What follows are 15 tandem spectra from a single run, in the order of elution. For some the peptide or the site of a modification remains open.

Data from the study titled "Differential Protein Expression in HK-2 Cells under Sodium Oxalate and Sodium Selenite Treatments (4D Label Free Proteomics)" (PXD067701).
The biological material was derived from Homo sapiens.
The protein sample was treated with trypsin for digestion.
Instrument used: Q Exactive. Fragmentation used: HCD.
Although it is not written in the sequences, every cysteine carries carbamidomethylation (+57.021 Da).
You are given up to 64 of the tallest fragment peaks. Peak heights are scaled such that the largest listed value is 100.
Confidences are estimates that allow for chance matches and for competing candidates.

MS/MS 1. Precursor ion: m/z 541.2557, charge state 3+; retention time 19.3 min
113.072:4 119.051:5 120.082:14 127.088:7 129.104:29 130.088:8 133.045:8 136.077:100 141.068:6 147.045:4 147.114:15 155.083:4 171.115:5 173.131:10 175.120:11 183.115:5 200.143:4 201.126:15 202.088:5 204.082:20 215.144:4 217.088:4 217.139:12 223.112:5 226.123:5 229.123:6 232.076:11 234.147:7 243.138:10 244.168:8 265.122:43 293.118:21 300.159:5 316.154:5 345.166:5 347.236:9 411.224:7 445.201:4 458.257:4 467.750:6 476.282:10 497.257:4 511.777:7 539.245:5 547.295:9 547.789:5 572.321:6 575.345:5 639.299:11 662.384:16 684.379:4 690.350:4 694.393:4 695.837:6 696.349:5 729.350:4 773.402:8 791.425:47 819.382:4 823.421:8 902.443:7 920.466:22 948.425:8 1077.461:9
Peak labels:
147.114 y1
572.321 y5
819.382 y7
948.425 y8
1077.461 y9
539.245 y9 2+
639.299 y11 2+
695.837 y12 2+
232.076 b2
345.166 b3
129.104 y1-H2O
130.088 y1-NH3
133.045 a1
204.082 a2
Proposed sequence: CALSIEESCRPGDK, 0.99
Modified residues: only the fixed ones
Explained intensity: 21%
Bond coverage: 7 of 13
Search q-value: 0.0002

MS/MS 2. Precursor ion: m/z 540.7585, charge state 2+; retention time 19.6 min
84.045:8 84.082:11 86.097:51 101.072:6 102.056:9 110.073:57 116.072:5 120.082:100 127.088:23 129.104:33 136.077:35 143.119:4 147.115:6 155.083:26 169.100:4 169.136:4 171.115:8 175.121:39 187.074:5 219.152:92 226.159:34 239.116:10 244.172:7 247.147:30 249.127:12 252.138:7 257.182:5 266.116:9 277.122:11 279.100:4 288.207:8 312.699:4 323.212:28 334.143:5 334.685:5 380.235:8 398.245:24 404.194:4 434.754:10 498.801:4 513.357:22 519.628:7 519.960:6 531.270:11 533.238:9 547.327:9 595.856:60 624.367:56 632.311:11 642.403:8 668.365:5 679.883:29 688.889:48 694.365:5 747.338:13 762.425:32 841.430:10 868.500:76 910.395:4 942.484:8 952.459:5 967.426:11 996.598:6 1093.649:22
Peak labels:
175.121 y1
404.194 y3
533.238 y4
632.311 y5
747.338 y6
910.395 y7
967.426 y8
171.115 b2
143.119 a2
84.045 imm. E-H2O
86.097 imm. L/I
102.056 imm. E
136.077 imm. Y
Proposed sequence: LGYDVENDR, 0.95
Modified residues: none
Explained intensity: 17%
Bond coverage: 7 of 8
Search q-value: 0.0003

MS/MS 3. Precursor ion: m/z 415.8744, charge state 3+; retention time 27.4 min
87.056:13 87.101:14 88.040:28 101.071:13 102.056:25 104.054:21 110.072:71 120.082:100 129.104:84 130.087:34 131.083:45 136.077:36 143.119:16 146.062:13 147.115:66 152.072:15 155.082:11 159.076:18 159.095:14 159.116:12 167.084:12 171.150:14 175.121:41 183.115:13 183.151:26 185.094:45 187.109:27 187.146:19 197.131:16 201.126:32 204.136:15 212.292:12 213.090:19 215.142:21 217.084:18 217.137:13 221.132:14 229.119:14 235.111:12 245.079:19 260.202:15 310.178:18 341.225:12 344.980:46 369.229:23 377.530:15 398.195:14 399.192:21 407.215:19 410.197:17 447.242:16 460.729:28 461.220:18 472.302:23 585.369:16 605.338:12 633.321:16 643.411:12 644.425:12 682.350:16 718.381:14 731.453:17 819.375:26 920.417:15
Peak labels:
147.115 y1
310.178 y2
447.242 y3
633.321 y4
819.375 y6
410.197 y6 2+
920.417 y7
460.729 y7 2+
377.530 y9 3+
213.090 b2
129.104 y1-H2O
130.087 y1-NH3
88.040 a1
185.094 a2
102.056 imm. E
110.072 imm. H
136.077 imm. Y
159.095 imm. W
Proposed sequence: DPLTGEWHYK, 0.99
Modified residues: none
Explained intensity: 38%
Bond coverage: 8 of 9
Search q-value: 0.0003

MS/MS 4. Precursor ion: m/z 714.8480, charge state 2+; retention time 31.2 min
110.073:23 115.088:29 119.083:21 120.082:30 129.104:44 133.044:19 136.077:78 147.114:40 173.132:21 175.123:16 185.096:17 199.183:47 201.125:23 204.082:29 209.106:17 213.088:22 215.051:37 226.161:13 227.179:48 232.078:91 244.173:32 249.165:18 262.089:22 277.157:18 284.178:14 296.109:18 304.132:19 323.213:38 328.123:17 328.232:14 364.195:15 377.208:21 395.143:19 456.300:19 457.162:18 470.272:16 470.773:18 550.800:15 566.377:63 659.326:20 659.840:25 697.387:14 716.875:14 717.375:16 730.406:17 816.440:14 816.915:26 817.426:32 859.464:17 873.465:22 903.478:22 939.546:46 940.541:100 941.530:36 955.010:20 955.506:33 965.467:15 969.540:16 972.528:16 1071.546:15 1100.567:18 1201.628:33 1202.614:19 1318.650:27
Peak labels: no ion series assigned
Proposed sequence: unidentified

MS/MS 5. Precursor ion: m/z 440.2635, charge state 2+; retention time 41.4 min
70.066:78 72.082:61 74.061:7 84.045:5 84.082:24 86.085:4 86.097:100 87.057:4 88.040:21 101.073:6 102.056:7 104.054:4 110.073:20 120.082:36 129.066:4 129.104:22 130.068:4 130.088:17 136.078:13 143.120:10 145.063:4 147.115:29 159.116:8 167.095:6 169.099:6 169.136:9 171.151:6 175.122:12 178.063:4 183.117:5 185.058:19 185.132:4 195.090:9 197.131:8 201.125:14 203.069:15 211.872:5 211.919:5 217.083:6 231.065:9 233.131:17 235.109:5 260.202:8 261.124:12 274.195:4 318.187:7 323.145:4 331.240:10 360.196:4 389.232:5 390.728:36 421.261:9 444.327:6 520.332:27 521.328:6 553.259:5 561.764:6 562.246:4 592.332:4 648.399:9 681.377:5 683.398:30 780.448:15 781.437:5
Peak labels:
175.122 y1
274.195 y2
421.261 y3
520.332 y4
683.398 y5
780.448 y6
390.728 y6 2+
197.131 b2
360.196 b3
169.136 a2
70.066 imm. P
72.082 imm. V
120.082 imm. F
136.078 imm. Y
Proposed sequence: VPYVFVR, 0.98
Modified residues: none
Explained intensity: 39%
Bond coverage: 6 of 6
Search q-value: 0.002

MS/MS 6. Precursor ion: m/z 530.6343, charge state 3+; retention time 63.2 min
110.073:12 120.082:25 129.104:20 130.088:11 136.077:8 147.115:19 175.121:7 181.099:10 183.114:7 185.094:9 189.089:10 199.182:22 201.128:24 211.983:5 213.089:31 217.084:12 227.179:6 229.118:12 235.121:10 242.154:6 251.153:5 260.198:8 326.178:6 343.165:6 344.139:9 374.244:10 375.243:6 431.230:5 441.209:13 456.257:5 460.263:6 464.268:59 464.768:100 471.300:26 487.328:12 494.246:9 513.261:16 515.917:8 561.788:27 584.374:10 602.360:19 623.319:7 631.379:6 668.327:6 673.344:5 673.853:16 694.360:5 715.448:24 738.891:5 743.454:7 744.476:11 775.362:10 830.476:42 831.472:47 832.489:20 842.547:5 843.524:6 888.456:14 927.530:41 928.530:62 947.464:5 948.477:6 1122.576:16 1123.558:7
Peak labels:
175.121 y1
775.362 y6
888.456 y7
513.261 y8 2+
1122.576 y9
561.788 y9 2+
227.179 b2
673.853 y11-NH3 2+
199.182 a2
343.165 int. DNL
110.073 imm. H
Proposed sequence: LLQLPHIEEDNLR, 0.90
Modified residues: none
Explained intensity: 15%
Bond coverage: 6 of 12
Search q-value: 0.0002

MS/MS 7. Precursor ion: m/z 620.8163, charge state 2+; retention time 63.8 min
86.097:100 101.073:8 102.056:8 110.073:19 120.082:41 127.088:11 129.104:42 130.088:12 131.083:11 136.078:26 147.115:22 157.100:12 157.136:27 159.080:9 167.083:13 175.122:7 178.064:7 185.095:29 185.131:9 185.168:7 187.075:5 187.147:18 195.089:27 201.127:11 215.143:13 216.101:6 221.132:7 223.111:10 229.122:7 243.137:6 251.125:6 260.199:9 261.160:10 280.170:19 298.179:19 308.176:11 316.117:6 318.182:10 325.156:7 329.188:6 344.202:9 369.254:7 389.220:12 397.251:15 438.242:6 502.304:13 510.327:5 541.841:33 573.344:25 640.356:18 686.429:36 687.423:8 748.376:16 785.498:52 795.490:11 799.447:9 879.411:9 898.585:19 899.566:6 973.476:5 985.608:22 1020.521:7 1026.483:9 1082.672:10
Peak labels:
147.115 y1
261.160 y2
748.376 y7
879.411 y8
1026.483 y9
215.143 b2
129.104 y1-H2O
130.088 y1-NH3
344.202 b3-H2O
187.147 a2
86.097 imm. L/I
102.056 imm. E
120.082 imm. F
Proposed sequence: LTFMGMAVENK, 0.85
Modified residues: none
Explained intensity: 31%
Bond coverage: 5 of 10
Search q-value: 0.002

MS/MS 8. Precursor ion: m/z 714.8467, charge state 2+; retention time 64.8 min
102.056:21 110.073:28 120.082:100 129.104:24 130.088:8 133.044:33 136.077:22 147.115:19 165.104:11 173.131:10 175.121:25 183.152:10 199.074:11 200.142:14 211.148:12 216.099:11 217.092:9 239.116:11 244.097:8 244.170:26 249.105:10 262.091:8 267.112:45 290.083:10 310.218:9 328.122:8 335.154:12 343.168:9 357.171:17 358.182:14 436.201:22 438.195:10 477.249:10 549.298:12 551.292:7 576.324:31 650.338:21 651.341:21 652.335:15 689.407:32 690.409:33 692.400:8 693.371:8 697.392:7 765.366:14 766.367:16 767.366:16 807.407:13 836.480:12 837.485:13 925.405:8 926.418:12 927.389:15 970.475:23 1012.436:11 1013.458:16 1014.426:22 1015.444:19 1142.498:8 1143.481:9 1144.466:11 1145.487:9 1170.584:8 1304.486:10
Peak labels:
175.121 y1
693.371 y5
807.407 y6
970.475 y7
1170.584 y9
1012.436 b8
102.056 a1
120.082 imm. F
136.077 imm. Y
Proposed sequence: EESIYNEFLER, 0.85
Modified residues: none
Explained intensity: 22%
Bond coverage: 6 of 10
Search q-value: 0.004

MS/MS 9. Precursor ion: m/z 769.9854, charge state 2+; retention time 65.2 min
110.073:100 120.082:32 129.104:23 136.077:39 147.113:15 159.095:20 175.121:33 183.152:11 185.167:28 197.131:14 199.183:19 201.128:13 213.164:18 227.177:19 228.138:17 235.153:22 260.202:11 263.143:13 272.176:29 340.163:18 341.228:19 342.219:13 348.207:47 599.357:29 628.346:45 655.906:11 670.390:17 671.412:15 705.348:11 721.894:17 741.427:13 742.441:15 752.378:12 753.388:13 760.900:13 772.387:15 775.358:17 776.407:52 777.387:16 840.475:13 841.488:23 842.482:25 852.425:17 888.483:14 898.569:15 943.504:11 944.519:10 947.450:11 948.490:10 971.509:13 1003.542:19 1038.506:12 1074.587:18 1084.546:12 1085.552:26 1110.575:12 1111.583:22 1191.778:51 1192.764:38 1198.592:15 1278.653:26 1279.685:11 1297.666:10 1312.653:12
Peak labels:
147.113 y1
260.202 y2
599.357 y5
670.390 y6
1191.778 y11
348.207 b3
671.412 b6
129.104 y1-H2O
183.152 a2
110.073 imm. H
Proposed sequence: PLHPLLVVAPNQLK, 0.55

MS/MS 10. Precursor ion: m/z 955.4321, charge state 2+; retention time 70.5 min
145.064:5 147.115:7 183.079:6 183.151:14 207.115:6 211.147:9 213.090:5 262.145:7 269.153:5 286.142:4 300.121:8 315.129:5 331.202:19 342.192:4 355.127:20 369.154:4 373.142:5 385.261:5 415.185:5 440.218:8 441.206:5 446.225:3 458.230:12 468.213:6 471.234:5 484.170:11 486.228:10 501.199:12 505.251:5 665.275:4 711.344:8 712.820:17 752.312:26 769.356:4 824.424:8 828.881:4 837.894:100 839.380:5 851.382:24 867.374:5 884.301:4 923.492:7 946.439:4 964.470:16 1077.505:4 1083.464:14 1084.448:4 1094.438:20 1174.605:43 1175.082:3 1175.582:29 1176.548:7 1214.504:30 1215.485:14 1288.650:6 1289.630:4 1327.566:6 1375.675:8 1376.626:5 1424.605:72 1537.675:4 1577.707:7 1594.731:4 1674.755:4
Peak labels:
147.115 y1
331.202 y3
446.225 y4
867.374 y7
1083.464 y9
1214.504 y10
1327.566 y11
1424.605 y12
712.820 y12 2+
1537.675 y13
769.356 y13 2+
1594.731 y14
373.142 b4
486.228 b5
1577.707 y14-NH3
183.079 b2-H2O
355.127 b4-H2O
468.213 b5-H2O
458.230 a5
946.439 p-H2O 2+
286.142 int. N[Deamidated]GL
300.121 int. DPS
471.234 int. PIME
Proposed sequence: EAN[Deamidated]GLPIMESNCFDPSK, 0.98
Modified residues: deamidation on N3
Explained intensity: 37%
Bond coverage: 10 of 16
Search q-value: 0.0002

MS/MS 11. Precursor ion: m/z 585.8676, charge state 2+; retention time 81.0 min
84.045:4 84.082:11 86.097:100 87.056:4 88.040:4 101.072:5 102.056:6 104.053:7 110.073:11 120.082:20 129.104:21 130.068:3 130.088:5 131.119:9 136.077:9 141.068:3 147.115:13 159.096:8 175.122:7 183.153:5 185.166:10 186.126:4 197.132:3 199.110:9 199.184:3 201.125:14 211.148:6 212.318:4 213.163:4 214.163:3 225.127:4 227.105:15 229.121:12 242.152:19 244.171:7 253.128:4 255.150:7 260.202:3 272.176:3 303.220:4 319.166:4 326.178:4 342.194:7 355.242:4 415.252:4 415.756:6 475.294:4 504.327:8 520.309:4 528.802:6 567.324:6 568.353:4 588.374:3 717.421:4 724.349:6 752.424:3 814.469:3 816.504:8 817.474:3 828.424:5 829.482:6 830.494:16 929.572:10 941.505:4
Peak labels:
147.115 y1
475.294 y4
588.374 y5
717.421 y6
816.504 y7
929.572 y8
242.152 b2
355.242 b3
129.104 y1-H2O
130.088 y1-NH3
520.309 y9-H2O 2+
225.127 b2-NH3
84.045 imm. E-H2O
84.082 imm. K-NH3
86.097 imm. L/I
101.072 imm. Q
102.056 imm. E
Proposed sequence: LQLVEILQSK, 0.99
Modified residues: none
Explained intensity: 43%
Bond coverage: 6 of 9
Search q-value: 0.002

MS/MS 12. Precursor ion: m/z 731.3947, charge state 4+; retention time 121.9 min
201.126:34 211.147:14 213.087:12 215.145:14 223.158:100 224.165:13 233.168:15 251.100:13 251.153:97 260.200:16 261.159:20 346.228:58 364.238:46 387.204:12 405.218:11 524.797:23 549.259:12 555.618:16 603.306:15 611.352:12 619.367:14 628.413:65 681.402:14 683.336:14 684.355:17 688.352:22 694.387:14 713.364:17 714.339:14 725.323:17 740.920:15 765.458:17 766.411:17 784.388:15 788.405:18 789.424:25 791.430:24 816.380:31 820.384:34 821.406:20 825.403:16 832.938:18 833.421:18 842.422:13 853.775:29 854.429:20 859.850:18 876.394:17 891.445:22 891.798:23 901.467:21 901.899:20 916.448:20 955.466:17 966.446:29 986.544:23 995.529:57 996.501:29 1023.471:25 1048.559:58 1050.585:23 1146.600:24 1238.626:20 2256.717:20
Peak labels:
260.200 y2
628.413 y6
765.458 y7
1048.559 y10
524.797 y10 2+
681.402 y13 2+
995.529 y18 2+
821.406 y22 3+
853.775 y23 3+
891.445 y24 3+
251.153 b2
364.238 b3
820.384 b7
1238.626 b11
688.352 b12 2+
201.126 y4-NH3 2+
986.544 y18-H2O 2+
346.228 b3-H2O
223.158 a2
211.147 int. LP
213.087 int. PD
387.204 int. WSL
Proposed sequence: HILPDEDLASFHWSLLGPEHPLASLK, 0.90
Modified residues: none
Explained intensity: 51%
Bond coverage: 12 of 25
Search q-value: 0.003

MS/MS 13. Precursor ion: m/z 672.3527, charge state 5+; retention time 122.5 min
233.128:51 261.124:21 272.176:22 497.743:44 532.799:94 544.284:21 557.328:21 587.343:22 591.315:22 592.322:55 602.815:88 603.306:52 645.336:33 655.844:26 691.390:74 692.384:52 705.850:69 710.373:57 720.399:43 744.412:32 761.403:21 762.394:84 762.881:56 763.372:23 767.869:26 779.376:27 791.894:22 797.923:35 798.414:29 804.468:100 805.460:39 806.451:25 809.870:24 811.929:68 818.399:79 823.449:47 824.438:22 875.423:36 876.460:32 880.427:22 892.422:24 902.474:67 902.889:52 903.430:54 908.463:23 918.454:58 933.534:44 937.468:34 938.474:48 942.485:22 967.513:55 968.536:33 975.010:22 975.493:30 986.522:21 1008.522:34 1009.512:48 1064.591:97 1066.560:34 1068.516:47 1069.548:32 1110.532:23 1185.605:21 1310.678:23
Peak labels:
272.176 y2
645.336 y5
497.743 y8 2+
602.815 y10 2+
767.869 y13 2+
818.399 y14 2+
918.454 y16 2+
975.010 y17 2+
710.373 b7
823.449 b8
591.315 b12 2+
1310.678 b13
655.844 b13 2+
809.870 y14-NH3 2+
805.460 b8-H2O
Proposed sequence: LSAMHGLIMGGLEVISITDNTPIPHN[Deamidated]GCRPR, 0.85
Modified residues: deamidation on N26
Explained intensity: 23%
Bond coverage: 12 of 30
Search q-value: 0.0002

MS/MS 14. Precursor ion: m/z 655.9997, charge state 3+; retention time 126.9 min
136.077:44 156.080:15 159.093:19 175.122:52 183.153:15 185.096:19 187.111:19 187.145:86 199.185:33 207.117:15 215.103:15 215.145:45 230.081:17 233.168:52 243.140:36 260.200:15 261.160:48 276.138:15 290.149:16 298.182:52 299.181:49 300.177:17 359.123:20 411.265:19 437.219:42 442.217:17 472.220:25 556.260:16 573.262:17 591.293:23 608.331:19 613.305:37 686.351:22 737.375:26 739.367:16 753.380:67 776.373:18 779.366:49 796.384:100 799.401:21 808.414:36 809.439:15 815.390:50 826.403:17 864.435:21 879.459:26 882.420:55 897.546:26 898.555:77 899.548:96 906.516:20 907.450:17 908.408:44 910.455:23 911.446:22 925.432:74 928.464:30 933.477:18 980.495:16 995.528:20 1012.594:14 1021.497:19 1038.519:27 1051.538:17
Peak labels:
175.122 y1
290.149 y2
437.219 y3
608.331 y4
739.367 y5
796.384 y6
925.432 y7
1038.519 y8
215.145 b2
573.262 b5
686.351 b6
815.390 b7
928.464 b8
591.293 y4-NH3
779.366 y6-NH3
908.408 y7-NH3
1021.497 y8-NH3
753.380 y12-NH3 2+
910.455 b8-H2O
911.446 b8-NH3
187.145 a2
359.123 int. NDE
Proposed sequence: TLNDELEIIEGMK[Carbamyl]FDR, 0.90
Modified residues: carbamylation on K13
Explained intensity: 42%
Bond coverage: 12 of 15
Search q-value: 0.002

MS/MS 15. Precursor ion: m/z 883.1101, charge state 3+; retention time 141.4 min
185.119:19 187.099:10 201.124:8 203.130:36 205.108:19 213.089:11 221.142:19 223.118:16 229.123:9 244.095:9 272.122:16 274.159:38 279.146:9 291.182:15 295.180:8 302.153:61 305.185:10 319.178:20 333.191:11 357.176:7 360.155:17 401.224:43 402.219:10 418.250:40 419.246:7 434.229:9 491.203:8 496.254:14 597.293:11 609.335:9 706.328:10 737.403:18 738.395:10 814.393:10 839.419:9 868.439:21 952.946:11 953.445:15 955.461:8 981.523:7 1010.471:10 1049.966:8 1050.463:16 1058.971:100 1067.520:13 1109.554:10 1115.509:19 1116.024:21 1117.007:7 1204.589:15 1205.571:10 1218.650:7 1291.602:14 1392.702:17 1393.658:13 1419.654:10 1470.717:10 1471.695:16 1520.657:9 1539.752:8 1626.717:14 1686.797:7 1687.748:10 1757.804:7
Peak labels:
305.185 y3
434.229 y4
597.293 y5
839.419 y7
1067.520 y9
1204.589 y10
1291.602 y11
1539.752 y13
1757.804 y15
952.946 y16 2+
1010.471 y17 2+
1058.971 y18 2+
1115.509 y19 2+
319.178 b2
418.250 b3
201.124 y2-NH3
1049.966 y18-H2O 2+
1050.463 y18-NH3 2+
302.153 b2-NH3
401.224 b3-NH3
291.182 a2
213.089 int. PD
360.155 int. PDF
491.203 int. PDFM
953.445 y16 2+ isotope
Proposed sequence: K[Carbamyl]FVIPDFMSFTSHIDELYESAK, 0.90
Modified residues: carbamylation on K1
Explained intensity: 49%
Bond coverage: 14 of 21